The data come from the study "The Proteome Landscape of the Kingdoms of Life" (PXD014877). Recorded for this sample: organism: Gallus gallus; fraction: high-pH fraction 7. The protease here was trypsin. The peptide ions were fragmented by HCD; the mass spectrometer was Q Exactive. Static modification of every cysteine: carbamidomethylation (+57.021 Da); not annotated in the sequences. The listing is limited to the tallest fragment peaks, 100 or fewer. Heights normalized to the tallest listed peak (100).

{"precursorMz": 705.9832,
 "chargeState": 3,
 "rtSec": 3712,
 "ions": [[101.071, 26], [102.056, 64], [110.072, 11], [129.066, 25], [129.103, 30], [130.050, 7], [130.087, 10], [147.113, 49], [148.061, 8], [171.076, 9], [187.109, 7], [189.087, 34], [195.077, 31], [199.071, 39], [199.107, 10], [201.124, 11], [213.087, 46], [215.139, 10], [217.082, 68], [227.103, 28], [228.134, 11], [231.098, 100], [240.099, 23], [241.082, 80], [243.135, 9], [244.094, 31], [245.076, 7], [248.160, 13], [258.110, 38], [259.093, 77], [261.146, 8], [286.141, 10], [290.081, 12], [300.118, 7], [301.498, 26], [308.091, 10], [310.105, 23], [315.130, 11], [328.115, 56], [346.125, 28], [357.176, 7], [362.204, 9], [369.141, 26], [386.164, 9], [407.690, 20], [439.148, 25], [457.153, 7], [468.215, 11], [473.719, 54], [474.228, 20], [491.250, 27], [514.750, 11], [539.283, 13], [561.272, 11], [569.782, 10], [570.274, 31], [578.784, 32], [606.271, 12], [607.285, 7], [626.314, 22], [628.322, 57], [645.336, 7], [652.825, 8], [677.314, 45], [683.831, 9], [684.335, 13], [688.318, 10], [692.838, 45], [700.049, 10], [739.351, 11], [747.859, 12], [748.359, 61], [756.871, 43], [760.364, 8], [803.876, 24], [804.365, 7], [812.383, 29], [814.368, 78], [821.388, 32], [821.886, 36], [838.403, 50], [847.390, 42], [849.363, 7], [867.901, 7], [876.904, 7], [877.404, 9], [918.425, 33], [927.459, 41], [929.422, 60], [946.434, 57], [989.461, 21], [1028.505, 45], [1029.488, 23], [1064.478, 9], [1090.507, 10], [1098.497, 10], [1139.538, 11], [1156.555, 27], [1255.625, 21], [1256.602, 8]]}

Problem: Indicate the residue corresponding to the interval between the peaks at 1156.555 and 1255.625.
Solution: The distance between the peaks is 99.070, which fits the residue mass of valine (V), 99.068.

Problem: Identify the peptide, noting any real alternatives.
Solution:
* EESEEQEVQTLHADENTK | very strong

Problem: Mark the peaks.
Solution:
| m/z | ion |
|---|---|
| 101.071 | immonium Q |
| 102.056 | a1 |
| 110.072 | immonium H |
| 129.103 | y1-H2O |
| 130.087 | y1-NH3 |
| 147.113 | y1 |
| 189.087 | int ES-CO |
| 199.071 | int ES-H2O |
| 215.139 | int TL |
| 217.082 | int ES |
| 228.134 | int VQ |
| 231.098 | a2 |
| 240.099 | int EQ-H2O |
| 241.082 | b2-H2O |
| 244.094 | int EN |
| 245.076 | int DE |
| 248.160 | y2 |
| 258.110 | int EQ |
| 259.093 | b2 |
| 328.115 | b3-H2O |
| 346.125 | b3 |
| 357.176 | int QEV |
| 362.204 | y3 |
| 407.690 | y7++ |
| 457.153 | b4-H2O |
| 474.228 | y4-NH3 |
| 491.250 | y4 |
| 514.750 | y9++ |
| 569.782 | y10-H2O++ |
| 570.274 | y10-NH3++ |
| 578.784 | y10++ |
| 606.271 | y5 |
| 628.322 | y11++ |
| 677.314 | y6 |
| 683.831 | y12-H2O++ |
| 684.335 | y12-NH3++ |
| 692.838 | y12++ |
| 747.859 | y13-H2O++ |
| 748.359 | y13-NH3++ |
| 756.871 | y13++ |
| 812.383 | y14-H2O++ |
| 814.368 | y7 |
| 821.388 | y14++ |
| 821.886 | y14++ 13C |
| 876.904 | y15-H2O++ |
| 877.404 | y15-NH3++ |
| 927.459 | y8 |
| 929.422 | y16++ |
| 1028.505 | y9 |
| 1139.538 | y10-NH3 |
| 1156.555 | y10 |
| 1255.625 | y11 |

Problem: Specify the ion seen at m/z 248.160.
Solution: Assignment for m/z 248.160: y2, i.e. the last 2 residues (TK), charge 1+.

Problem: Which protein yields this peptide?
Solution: LRR binding FLII interacting protein 1 (LRRFIP1, A0A8V0YDF0, Gallus gallus), residues 454 to 471.

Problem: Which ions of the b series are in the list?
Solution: b2 and b3.